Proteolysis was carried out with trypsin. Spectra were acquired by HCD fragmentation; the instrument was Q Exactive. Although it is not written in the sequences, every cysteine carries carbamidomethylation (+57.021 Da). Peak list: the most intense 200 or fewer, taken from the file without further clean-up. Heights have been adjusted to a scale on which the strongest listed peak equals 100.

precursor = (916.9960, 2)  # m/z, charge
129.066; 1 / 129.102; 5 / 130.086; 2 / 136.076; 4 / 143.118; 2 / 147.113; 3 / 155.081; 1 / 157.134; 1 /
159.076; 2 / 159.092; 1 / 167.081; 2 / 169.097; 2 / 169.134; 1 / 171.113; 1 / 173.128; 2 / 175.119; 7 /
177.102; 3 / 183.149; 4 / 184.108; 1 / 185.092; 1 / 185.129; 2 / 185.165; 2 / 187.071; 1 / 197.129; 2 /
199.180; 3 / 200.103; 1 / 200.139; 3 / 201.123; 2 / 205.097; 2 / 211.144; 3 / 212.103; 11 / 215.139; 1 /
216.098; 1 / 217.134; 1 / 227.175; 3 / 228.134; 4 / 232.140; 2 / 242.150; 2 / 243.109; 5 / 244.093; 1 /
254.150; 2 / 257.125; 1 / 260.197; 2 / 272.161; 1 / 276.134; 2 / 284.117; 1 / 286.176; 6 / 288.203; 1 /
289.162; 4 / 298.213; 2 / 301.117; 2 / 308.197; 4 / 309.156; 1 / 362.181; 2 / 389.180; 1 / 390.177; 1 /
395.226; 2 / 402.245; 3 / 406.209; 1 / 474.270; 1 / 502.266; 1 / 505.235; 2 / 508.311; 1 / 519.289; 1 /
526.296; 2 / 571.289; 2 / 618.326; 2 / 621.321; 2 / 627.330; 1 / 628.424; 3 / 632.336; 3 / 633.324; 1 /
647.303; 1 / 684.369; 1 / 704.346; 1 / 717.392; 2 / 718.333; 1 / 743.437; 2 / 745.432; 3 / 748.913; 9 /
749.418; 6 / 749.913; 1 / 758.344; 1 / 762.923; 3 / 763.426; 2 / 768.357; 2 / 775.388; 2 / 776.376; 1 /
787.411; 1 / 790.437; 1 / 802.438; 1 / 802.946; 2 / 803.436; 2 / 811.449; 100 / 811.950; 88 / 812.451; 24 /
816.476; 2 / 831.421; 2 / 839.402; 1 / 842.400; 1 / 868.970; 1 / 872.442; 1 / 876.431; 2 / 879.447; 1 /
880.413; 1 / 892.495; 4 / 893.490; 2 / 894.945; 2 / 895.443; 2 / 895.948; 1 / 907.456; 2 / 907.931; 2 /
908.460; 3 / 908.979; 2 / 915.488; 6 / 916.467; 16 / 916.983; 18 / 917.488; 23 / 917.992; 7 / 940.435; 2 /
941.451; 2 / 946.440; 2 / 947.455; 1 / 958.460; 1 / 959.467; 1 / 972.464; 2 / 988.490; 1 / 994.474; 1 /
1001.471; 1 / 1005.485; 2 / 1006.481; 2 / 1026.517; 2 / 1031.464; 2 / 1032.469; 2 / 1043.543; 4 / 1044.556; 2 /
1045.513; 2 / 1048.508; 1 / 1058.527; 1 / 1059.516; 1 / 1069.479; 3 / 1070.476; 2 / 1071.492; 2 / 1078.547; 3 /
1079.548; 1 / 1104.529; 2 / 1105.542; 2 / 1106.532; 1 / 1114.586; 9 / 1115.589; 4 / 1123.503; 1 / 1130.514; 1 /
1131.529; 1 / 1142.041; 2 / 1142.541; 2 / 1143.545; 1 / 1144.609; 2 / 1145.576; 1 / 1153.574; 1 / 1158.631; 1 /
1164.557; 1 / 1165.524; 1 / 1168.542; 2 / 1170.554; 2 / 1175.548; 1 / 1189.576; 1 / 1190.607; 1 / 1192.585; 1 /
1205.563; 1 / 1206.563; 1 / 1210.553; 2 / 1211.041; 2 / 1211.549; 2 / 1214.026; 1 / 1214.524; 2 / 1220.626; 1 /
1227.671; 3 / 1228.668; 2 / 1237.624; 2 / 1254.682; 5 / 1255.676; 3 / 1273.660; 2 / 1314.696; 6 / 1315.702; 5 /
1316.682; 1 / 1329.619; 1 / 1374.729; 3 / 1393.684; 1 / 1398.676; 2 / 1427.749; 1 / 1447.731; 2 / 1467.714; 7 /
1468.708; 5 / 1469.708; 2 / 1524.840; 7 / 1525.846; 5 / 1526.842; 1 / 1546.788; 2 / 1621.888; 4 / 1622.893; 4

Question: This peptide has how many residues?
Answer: Its length is 18 residues.

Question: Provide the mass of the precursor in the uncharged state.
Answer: 1831.977 Da, where the mass equals 2 times (m/z − 1.00728).

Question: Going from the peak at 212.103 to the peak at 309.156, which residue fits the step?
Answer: They sit 97.053 apart, and that matches proline (P) (residue mass 97.053).

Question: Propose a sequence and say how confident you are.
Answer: PNPPISLAQGDDLIIGGR
P(correct): 0.99
Other contenders: nothing close

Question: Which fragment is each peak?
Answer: 175.119 [y(1)+ +R]; 232.140 [y(2)+ +G]; 289.162 [y(3)+ +G]; 402.245 [y(4)+ +I]; 743.437 [y(7)+ +DLI]; 1043.543 [y(10)+ +QGD]; 1114.586 [y(11)+ +A]; 1227.671 [y(12)+ +L]; 1314.696 [y(13)+ +S]; 1524.840 [y(15)+ +PI]; 762.923 [y(15)++]; 1621.888 [y(16)+ +P]; 811.449 [y(16)++]; 212.103 [b(2)+ +PN]; 309.156 [b(3)+ +P]; 406.209 [b(4)+ +P]; 519.289 [b(5)+ +I]; 790.437 [b(8)+ +SLA]; 1026.517 [y(10)-NH3+]; 802.438 [y(16)-H2O++]; 389.180 [b(4)-NH3+]; 502.266 [b(5)-NH3+]; 184.108 [a(2)+]; 143.118 [internal-IG-CO]; 157.134 [internal-LA-CO]; 171.113 [internal-IG]; 173.128 [internal-IS-CO]; 183.149 [internal-PI-CO]; 185.129 [internal-LA]; 199.180 [internal-LI-CO]; 200.103 [internal-AQ]; 201.123 [internal-IS]; 211.144 [internal-PI]; 227.175 [internal-LI]; 228.134 [internal-IGG]; 254.150 [internal-SLA-H2O]; 257.125 [internal-AQG]; 272.161 [internal-SLA]; 308.197 [internal-PPI]; 395.226 [internal-PPIS]; 508.311 [internal-PPISL]; 763.426 [y(15)++ M+1]; 802.946 [y(16)-H2O++ M+1]; 811.950 [y(16)++ M+1]; 812.451 [y(16)++ M+2]; 1044.556 [y(10)+ M+1]; 1115.589 [y(11)+ M+1]; 1228.668 [y(12)+ M+1]; 1315.702 [y(13)+ M+1]; 1525.846 [y(15)+ M+1]; 1526.842 [y(15)+ M+2]; 1622.893 [y(16)+ M+1]

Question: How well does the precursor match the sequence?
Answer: The calculated value is m/z 916.9969, and the resulting error is -1.0 ppm.